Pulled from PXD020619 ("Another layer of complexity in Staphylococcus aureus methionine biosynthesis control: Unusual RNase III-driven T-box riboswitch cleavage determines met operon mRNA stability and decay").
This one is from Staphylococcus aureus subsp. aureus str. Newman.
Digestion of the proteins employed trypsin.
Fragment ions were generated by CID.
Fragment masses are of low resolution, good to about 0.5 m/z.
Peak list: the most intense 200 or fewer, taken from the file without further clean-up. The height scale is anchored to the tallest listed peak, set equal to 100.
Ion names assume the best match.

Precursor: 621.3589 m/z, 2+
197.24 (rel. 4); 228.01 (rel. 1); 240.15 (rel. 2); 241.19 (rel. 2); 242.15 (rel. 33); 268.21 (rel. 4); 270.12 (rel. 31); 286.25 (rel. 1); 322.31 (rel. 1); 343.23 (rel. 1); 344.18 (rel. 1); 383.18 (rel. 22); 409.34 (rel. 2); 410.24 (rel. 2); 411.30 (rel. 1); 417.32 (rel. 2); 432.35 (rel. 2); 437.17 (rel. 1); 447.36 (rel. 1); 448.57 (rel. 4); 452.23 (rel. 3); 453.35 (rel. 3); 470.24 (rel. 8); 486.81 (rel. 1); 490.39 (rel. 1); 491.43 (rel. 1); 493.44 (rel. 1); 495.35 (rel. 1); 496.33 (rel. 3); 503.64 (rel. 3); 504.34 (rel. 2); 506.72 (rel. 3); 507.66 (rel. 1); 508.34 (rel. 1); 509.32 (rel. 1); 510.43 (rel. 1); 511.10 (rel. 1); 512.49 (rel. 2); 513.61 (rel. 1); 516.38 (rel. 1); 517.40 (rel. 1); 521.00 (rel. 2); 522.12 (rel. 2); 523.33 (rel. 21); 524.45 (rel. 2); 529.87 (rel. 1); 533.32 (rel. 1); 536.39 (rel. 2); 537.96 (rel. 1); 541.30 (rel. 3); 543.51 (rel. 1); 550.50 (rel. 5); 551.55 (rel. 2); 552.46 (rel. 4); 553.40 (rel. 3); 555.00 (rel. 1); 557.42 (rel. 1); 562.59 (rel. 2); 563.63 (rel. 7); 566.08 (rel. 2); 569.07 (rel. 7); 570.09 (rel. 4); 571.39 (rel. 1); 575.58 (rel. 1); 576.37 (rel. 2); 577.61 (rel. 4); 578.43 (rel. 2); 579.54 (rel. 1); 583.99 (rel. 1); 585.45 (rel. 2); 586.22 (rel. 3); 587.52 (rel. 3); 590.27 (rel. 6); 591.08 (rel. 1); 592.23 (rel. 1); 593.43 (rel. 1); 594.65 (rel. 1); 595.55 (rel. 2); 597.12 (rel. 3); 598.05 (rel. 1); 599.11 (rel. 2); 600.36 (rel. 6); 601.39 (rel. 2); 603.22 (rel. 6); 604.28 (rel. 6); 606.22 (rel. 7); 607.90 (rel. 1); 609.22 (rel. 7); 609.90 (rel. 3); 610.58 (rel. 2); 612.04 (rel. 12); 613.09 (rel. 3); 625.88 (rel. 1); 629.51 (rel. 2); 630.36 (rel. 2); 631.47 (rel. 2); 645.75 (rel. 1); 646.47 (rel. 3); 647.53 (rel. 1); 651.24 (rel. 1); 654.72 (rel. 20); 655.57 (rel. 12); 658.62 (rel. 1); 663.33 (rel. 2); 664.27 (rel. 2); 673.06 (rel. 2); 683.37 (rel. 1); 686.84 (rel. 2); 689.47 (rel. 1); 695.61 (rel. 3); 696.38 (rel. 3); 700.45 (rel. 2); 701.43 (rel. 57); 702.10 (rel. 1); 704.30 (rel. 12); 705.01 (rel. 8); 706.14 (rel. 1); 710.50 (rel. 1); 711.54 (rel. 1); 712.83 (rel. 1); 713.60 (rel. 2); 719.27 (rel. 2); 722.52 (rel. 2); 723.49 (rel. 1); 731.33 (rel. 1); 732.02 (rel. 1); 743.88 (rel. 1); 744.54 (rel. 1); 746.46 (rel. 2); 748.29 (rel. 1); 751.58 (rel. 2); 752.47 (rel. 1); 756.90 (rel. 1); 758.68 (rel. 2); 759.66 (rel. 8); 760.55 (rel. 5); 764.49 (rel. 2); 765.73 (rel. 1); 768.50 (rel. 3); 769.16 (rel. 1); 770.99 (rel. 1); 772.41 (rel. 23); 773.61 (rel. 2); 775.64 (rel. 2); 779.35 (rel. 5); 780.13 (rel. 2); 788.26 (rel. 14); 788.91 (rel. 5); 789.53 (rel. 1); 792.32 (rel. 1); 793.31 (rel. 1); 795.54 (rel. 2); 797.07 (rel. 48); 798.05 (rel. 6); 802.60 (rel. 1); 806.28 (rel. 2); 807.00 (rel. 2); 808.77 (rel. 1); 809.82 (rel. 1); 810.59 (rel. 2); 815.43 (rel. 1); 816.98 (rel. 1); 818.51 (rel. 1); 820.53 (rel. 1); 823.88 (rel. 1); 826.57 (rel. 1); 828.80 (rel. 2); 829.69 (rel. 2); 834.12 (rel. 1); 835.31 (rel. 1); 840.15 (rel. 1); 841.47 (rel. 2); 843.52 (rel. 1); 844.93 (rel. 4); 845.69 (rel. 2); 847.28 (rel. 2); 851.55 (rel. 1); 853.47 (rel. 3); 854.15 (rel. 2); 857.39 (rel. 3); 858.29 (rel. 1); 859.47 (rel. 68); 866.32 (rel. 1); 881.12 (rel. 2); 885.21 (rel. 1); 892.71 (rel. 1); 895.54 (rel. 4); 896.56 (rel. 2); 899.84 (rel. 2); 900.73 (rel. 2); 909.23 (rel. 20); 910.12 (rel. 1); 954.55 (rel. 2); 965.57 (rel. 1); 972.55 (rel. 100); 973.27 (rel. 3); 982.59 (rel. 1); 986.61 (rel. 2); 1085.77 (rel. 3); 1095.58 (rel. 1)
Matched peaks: 242.15 (a2), 270.12 (b2), 383.18 (b3), 432.35 (y4), 452.23 (b4-H2O), 470.24 (b4), 523.33 (b5-H2O), 524.45 (b5-H2O iso1), 541.30 (b5), 604.28 (y6), 612.04 (p-H2O²⁺), 701.43 (y7), 772.41 (y8), 773.61 (y8 iso1), 810.59 (b8), 841.47 (y9-H2O), 859.47 (y9), 972.55 (y10)
Suggested sequence: [Carbamidomethyl]-VLISAPATGDLK
Estimated probability: 85%
Close rivals: anything else (prob. 15%)
Mods: carbamidomethylation on the N-terminus
Molecular formula: C55H96N14O18
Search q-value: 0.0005